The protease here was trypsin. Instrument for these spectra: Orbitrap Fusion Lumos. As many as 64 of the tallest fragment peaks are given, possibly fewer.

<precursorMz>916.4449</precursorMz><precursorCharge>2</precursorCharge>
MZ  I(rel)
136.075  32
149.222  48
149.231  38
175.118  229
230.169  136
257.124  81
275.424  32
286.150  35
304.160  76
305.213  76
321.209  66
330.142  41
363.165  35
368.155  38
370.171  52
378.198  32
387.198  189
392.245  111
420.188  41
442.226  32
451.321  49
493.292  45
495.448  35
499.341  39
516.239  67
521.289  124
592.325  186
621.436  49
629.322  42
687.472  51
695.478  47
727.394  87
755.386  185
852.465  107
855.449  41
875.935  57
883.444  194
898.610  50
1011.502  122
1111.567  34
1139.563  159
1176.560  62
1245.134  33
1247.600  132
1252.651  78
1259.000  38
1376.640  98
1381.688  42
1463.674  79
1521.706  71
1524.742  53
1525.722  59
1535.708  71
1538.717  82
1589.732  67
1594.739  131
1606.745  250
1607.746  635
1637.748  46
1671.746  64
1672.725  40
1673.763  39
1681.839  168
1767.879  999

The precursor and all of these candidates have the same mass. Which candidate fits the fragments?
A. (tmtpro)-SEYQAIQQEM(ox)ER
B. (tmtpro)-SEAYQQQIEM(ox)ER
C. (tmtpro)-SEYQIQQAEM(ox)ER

B, sequence (tmtpro)-SEAYQQQIEM(ox)ER. b and y ions matched in the spectrum: 7 for A, 11 for B and 6 for C.

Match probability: 0.99
Fragment annotation: y1 = 175.118, b5 = 883.444, y3-CH4SO = 387.198, b3 = 592.325, b4 = 755.386, b7 = 1139.563, y10-CH4SO = 1247.600, b2 = 521.289, b6 = 1011.502, b1 = 392.245, y11-CH4SO = 1376.640, a4 = 727.394, b8 = 1252.651, y2 = 304.160, cleaved tag = 305.213, y4-CH4SO = 516.239, y9-CH4SO = 1176.560, a2 = 493.292, y5-CH4SO = 629.322, b9 = 1381.688, int(YQQ) = 420.188, a5 = 855.449, y2-H2O = 286.150, int(AYQ) = 363.165, a7 = 1111.567, imm(Y) = 136.075